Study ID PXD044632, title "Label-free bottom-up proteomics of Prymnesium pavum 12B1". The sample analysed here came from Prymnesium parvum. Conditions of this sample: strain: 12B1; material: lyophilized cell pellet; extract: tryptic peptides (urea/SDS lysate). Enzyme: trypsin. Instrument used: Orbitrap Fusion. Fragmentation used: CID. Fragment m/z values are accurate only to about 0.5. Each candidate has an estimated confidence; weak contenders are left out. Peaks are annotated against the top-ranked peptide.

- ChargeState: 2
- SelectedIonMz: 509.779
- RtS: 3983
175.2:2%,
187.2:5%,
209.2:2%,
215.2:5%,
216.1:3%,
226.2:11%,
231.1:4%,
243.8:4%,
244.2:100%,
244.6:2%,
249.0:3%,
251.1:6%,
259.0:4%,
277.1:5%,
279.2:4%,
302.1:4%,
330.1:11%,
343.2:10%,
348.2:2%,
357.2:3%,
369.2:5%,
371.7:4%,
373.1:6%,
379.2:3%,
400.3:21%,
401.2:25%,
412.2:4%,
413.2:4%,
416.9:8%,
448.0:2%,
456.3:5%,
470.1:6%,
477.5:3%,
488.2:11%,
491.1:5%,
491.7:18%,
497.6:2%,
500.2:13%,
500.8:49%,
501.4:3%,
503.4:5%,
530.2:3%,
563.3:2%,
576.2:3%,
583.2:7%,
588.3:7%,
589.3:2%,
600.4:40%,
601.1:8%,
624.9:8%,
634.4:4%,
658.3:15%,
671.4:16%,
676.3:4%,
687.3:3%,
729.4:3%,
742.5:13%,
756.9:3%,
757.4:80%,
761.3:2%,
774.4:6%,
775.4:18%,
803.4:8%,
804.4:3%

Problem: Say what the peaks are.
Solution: {"y2 +PK": 244.2, "y3 +V": 343.2, "y4 +G": 400.3, "y6 +SL": 600.4, "y7 +A": 671.4, "y8 +A": 742.5, "b2 +EF": 277.1, "b3 +A": 348.2, "b7": 676.3, "b8 +V": 775.4, "y2-18": 226.2, "b3-18": 330.1, "b4-18": 401.2, "b5-18": 488.2, "b7-18": 658.3, "b8-18": 757.4, "p-18(2+)": 500.8}

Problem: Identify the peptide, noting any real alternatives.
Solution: EFAASLGVPK
Match probability: 0.99
Also possible: n/a

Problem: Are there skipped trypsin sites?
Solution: No missed sites.